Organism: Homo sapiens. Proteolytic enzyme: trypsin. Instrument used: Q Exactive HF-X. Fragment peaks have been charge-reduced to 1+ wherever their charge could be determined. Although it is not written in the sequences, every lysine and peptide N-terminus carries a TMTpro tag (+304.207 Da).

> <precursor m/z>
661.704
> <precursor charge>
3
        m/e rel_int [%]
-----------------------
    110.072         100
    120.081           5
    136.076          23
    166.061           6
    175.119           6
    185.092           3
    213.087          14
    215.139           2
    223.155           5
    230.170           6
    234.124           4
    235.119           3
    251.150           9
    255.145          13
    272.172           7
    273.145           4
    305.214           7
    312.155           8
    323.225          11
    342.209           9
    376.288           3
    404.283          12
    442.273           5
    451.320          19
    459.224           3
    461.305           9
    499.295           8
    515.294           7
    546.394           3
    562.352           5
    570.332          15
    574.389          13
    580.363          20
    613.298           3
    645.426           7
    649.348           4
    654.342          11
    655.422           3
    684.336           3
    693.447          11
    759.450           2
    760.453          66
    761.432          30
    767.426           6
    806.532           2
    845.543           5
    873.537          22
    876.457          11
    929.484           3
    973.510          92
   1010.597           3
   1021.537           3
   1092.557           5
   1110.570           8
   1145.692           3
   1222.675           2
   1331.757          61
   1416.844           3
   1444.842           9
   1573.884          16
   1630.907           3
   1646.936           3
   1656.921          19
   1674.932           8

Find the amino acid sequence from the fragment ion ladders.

In neutral form, the 3+ precursor at m/z 661.704 has a mass of 1982.090 Da.

y-ion series, C-terminus onward, starting at 19.018 (water plus a proton):
y1 175.119: +156.101 = R
y2 272.172: +97.053 = P
y(n) 515.294: +243.122 = a gap consistent with R + S
y(n) 761.432: +246.138 = a gap consistent with F + V
y(n) 876.457: +115.025 = D
y(n) 973.510: +97.053 = P
y(n) 1110.570: +137.060 = H
Mass difference, last y ion to MH+: 872.53 = a gap, not read here

b series, read from the N-terminus, starting from a proton (1.007):
b1 404.283: +403.276 = V with the terminal +304.21
b2 461.305: +57.022 = G
b3 574.389: +113.084 = L/I
b4 645.426: +71.037 = A
b5 760.453: +115.027 = D
b6 873.537: +113.084 = L/I
b7 1010.597: +137.060 = H
b9 1222.675: +212.078 = a gap consistent with D + P

These singly charged ions give only part of the sequence: VGLADLHPD[246.138][243.122]PR. L is written for L/I.

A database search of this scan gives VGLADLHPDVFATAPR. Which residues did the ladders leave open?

The gap of 246.138 is VF, calculated 246.137.
The gap of 243.122 is ATA, calculated 243.122.
Total: 1982.091 Da calculated, 1982.090 Da from the precursor.

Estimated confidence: 99%
Fragment assignments: y1 = 175.12, y2 = 272.17, y5 = 515.29, y7 = 761.43, y8 = 876.46, y9 = 973.51, y10 = 1110.57, b1 = 404.28, b2 = 461.31, b3 = 574.39, b4 = 645.43, b5 = 760.45, b6 = 873.54, b7 = 1010.60, b9 = 1222.68, y2-NH3 = 255.15, y10-H2O = 1092.56, a1 = 376.29, a3 = 546.39, a6 = 845.54, internal PD-CO = 185.09, internal PD = 213.09, internal LH-CO = 223.16, internal HP = 235.12, internal LH = 251.15, internal PDV = 312.16, internal PDVF = 459.22, imm. H = 110.07, imm. F = 120.08, cleaved tag = 305.21